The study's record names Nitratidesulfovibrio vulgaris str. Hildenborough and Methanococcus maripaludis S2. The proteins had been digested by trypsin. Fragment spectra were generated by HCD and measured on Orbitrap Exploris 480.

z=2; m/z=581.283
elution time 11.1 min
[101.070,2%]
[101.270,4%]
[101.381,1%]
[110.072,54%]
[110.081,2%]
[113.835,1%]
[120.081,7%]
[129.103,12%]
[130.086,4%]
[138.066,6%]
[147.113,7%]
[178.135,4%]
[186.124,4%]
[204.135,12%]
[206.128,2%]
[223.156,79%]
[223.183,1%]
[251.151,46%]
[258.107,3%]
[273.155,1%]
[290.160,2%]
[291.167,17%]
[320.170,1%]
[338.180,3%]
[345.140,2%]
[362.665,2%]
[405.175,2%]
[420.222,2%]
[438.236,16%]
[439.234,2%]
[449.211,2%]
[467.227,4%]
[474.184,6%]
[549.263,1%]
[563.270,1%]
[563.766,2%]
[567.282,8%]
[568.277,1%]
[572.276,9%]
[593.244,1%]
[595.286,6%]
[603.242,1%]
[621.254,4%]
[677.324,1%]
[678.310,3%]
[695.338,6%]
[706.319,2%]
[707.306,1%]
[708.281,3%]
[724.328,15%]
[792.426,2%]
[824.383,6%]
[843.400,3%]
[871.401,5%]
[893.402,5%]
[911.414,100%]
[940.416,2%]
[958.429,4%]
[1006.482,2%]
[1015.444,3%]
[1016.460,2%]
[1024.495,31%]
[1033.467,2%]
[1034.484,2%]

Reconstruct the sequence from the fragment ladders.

The precursor, m/z 581.283 with charge state 2+, has neutral mass 1160.551 Da.

y ions in order from the C-terminus, measured from water plus a proton (19.018):
y1 147.113: +128.095 = K
y2 204.135: +57.022 = G
y3 291.167: +87.032 = S
y4 438.236: +147.069 = F
y5 567.282: +129.046 = E
y6 695.338: +128.056 = Q
y7 824.383: +129.045 = E
y8 911.414: +87.031 = S
y9 1024.495: +113.081 = L/I
How far from the last y ion to MH+? 137.06 = H

From the N-terminus, the b series, with one proton (1.007) as its origin:
b2 251.151: +250.144 = perhaps H + L/I (order unknown)
b3 338.180: +87.029 = S
b4 467.227: +129.047 = E
b5 595.286: +128.059 = Q
b6 724.328: +129.042 = E
b7 871.401: +147.073 = F
b8 958.429: +87.028 = S
b9 1015.444: +57.015 = G
MH+ - H2O - last b ion: 128.10 = K

The peptide matched here is HISEQEFSGK; its mass is calculated as 1160.546 Da. The ladders do not distinguish L from I.

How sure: 99%
Ion assignments:
mz,ion
101.070,imm. Q
110.072,imm. H
120.081,imm. F
129.103,y1-18
130.086,y1-17
147.113,y1
186.124,y2-18
204.135,y2
223.156,a2
251.151,b2
258.107,EQ internal
273.155,y3-18
291.167,y3
320.170,b3-18
338.180,b3
345.140,SEQ internal
362.665,b6(2+)
420.222,y4-18
438.236,y4
439.234,a4
449.211,b4-18
467.227,b4
474.184,SEQE internal
549.263,y5-18
567.282,y5
572.276,precursor-18(2+)
595.286,b5
677.324,y6-18
678.310,y6-17
695.338,y6
706.319,b6-18
707.306,b6-17
724.328,b6
824.383,y7
843.400,a7
871.401,b7
893.402,y8-18
911.414,y8
940.416,b8-18
958.429,b8
1006.482,y9-18
1015.444,b9
1024.495,y9